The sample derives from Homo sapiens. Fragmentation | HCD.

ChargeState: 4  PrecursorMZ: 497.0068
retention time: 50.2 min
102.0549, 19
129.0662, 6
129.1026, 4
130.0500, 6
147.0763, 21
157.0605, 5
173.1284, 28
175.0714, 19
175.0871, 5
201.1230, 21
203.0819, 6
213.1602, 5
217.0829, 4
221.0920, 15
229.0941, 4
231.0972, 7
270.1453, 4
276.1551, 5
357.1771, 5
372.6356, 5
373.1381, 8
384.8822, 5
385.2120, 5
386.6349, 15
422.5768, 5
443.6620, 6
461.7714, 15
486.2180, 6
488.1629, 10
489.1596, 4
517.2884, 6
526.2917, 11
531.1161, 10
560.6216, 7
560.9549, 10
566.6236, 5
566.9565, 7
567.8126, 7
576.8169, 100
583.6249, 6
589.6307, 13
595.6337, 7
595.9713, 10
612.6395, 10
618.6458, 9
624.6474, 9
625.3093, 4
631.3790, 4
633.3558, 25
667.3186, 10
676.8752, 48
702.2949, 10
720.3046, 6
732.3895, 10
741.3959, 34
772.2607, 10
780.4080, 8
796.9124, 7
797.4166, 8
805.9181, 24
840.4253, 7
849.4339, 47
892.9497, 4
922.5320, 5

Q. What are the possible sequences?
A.
1. LSSSEESITEYKQKVEK - very high

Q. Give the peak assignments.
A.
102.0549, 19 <Imm-E>
129.0662, 6 <?>
129.1026, 4 <y1-18>
130.0500, 6 <?>
147.0763, 21 <SS-28 internal>
157.0605, 5 <SS-18 internal>
173.1284, 28 <a2>
175.0714, 19 <SS internal>
175.0871, 5 <?>
201.1230, 21 <b2>
203.0819, 6 <?>
213.1602, 5 <?>
217.0829, 4 <SE internal>
221.0920, 15 <?>
229.0941, 4 <?>
231.0972, 7 <TE internal>
270.1453, 4 <b3-18>
276.1551, 5 <y2>
357.1771, 5 <b4-18>
372.6356, 5 <?>
373.1381, 8 <?>
384.8822, 5 <y9^3>
385.2120, 5 <?>
386.6349, 15 <?>
422.5768, 5 <y10^3>
443.6620, 6 <?>
461.7714, 15 <y7^2>
486.2180, 6 <b5-18>
488.1629, 10 <?>
489.1596, 4 <?>
517.2884, 6 <y8-18^2>
526.2917, 11 <y8^2>
531.1161, 10 <?>
560.6216, 7 <?>
560.9549, 10 <?>
566.6236, 5 <y14^3>
566.9565, 7 <y14^3+i>
567.8126, 7 <y9-18^2>
576.8169, 100 <y9^2>
583.6249, 6 <?>
589.6307, 13 <?>
595.6337, 7 <y15^3>
595.9713, 10 <y15^3+i>
612.6395, 10 <?>
618.6458, 9 <?>
624.6474, 9 <y16^3>
625.3093, 4 <?>
631.3790, 4 <y5>
633.3558, 25 <y10^2>
667.3186, 10 <?>
676.8752, 48 <y11^2>
702.2949, 10 <b7-18>
720.3046, 6 <b7>
732.3895, 10 <y12-18^2>
741.3959, 34 <y12^2>
772.2607, 10 <?>
780.4080, 8 <?>
796.9124, 7 <y13-18^2>
797.4166, 8 <y13-18^2+i>
805.9181, 24 <y13^2>
840.4253, 7 <y14-18^2>
849.4339, 47 <y14^2>
892.9497, 4 <y15^2>
922.5320, 5 <y7>

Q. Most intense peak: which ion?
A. m/z 576.8169: y9^2, the last 9 residues (TEYKQKVEK), charge 2+.

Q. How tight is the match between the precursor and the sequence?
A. With a calculated m/z of 497.0073, the error comes to -1.0 ppm.